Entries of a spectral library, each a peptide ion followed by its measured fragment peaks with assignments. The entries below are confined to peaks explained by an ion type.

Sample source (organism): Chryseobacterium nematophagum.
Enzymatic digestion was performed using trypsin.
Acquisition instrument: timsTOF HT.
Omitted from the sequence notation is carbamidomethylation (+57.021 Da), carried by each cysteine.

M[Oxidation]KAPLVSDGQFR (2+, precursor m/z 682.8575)
1364.701:999 [precursor+];
1018.531:671 [y9+];
1089.573:208 [y10+];
347.174:180 [b3+];
709.326:95 [y6+];
276.139:74 [b2+];
808.388:61 [y7+];
507.269:44 [y4+];
329.161:33 [b3-H2O+];
656.381:33 [b6+];
557.311:23 [b5+];
921.473:20 [y8+];
830.441:15 [a8+];
858.445:13 [b8+];
622.299:12 [y5+];
259.109:10 [b2-NH3+];
725.410:10 [b7-H2O+]
Confidence: secure